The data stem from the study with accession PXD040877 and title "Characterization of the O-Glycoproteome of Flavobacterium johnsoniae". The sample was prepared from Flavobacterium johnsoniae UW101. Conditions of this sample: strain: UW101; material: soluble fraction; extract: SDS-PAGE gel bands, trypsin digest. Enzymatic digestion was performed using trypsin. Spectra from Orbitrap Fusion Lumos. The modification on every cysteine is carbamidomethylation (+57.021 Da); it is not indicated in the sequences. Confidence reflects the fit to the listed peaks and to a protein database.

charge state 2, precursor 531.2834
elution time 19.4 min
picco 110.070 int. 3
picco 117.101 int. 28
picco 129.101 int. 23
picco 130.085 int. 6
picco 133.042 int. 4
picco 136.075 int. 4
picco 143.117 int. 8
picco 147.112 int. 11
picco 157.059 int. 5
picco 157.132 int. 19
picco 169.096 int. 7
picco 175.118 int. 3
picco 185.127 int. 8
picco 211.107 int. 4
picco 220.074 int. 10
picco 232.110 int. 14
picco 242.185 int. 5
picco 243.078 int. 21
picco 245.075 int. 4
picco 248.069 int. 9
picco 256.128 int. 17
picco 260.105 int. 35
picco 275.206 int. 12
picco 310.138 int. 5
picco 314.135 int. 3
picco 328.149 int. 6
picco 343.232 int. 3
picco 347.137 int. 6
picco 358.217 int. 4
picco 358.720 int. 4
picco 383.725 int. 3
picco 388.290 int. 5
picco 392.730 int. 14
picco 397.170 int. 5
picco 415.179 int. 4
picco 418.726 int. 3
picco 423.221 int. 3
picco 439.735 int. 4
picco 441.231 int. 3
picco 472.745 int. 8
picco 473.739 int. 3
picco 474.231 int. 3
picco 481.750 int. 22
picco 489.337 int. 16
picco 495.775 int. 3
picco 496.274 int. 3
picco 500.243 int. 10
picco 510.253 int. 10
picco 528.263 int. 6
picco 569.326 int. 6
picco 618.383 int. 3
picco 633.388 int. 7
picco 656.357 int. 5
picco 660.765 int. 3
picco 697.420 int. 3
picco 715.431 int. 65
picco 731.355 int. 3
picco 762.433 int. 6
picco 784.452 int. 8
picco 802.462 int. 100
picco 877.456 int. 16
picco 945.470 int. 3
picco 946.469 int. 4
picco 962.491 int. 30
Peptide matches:
  VCSPETLKK (99%)
Mods: only the fixed ones; Chemical formula: C45H80N12O15S; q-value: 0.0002; Source protein: Peptidoglycan glycosyltransferase (Fjoh_1805, A5FIX8); Location: 477-485
Fragment assignments:
picco 110.070 int. 3 n/a
picco 117.101 int. 28 n/a
picco 129.101 int. 23 y1-H2O
picco 130.085 int. 6 y1-NH3
picco 133.042 int. 4 imm. C(cam)
picco 136.075 int. 4 n/a
picco 143.117 int. 8 n/a
picco 147.112 int. 11 y1
picco 157.059 int. 5 n/a
picco 157.132 int. 19 n/a
picco 169.096 int. 7 n/a
picco 175.118 int. 3 n/a
picco 185.127 int. 8 n/a
picco 211.107 int. 4 n/a
picco 220.074 int. 10 internal CS-CO
picco 232.110 int. 14 a2
picco 242.185 int. 5 internal LK
picco 243.078 int. 21 n/a
picco 245.075 int. 4 n/a
picco 248.069 int. 9 internal CS
picco 256.128 int. 17 n/a
picco 260.105 int. 35 b2
picco 275.206 int. 12 y2
picco 310.138 int. 5 internal PET-H2O
picco 314.135 int. 3 internal SPE
picco 328.149 int. 6 internal PET
picco 343.232 int. 3 internal TLK
picco 347.137 int. 6 b3
picco 358.217 int. 4 y6++
picco 358.720 int. 4 n/a
picco 383.725 int. 3 n/a
picco 388.290 int. 5 y3
picco 392.730 int. 14 y7-H2O++
picco 397.170 int. 5 n/a
picco 415.179 int. 4 internal SPET
picco 418.726 int. 3 n/a
picco 423.221 int. 3 n/a
picco 439.735 int. 4 n/a
picco 441.231 int. 3 internal PETL
picco 472.745 int. 8 y8-H2O++
picco 473.739 int. 3 n/a
picco 474.231 int. 3 n/a
picco 481.750 int. 22 y8++
picco 489.337 int. 16 y4
picco 495.775 int. 3 n/a
picco 496.274 int. 3 n/a
picco 500.243 int. 10 n/a
picco 510.253 int. 10 n/a
picco 528.263 int. 6 n/a
picco 569.326 int. 6 internal PETLK
picco 618.383 int. 3 y5
picco 633.388 int. 7 n/a
picco 656.357 int. 5 n/a
picco 660.765 int. 3 n/a
picco 697.420 int. 3 y6-H2O
picco 715.431 int. 65 y6
picco 731.355 int. 3 n/a
picco 762.433 int. 6 n/a
picco 784.452 int. 8 y7-H2O
picco 802.462 int. 100 y7
picco 877.456 int. 16 n/a
picco 945.470 int. 3 y8-NH3
picco 946.469 int. 4 y8-NH3 isotope
picco 962.491 int. 30 y8